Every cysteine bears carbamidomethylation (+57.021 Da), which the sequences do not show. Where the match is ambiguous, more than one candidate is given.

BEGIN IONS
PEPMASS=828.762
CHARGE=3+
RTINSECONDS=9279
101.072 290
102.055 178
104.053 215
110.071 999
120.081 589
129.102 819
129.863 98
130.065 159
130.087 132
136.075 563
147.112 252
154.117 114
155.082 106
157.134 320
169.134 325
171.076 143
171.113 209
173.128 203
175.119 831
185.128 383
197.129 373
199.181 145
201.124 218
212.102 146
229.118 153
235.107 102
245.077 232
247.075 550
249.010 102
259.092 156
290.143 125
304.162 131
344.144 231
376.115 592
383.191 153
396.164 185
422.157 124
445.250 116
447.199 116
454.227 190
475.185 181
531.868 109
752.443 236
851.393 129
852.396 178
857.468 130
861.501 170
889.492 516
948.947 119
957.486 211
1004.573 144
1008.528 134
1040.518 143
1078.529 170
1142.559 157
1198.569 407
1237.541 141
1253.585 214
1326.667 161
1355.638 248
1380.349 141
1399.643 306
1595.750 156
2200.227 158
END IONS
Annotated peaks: 175.119 = y1 +R; 851.393 = y7; 1078.529 = y9 +VQ; 1399.643 = y12 +FSS; 1595.750 = y14 +PV; 752.443 = b7; 889.492 = b8 +H; 445.250 = b8++; 861.501 = a8; 101.072 = immonium Q; 102.055 = immonium E; 104.053 = immonium M; 110.071 = immonium H; 120.081 = immonium F
Peptide candidates: {"RQGPILSHPVFSSVQSETDMLR": 0.90}
Formula: C107H174N32O34S | Matched intensity: 31% | Cleavages seen: 6 of 21 | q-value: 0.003 | Protein: Glycine dehydrogenase (decarboxylating) (gcvP, Q7WP29) | Protein positions: 462-483 | Precursor neutral mass: 2483.264 Da | Order taken from the database: R1-S7, P9-V10, F11-S13, V14-Q15, S16-L21

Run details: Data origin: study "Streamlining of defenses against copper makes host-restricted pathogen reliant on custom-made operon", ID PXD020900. The sample was obtained from Bordetella bronchiseptica. Sample conditions: material: cells; medium: Stainer-Scholte medium. The digest was prepared with trypsin. MS used: Q Exactive.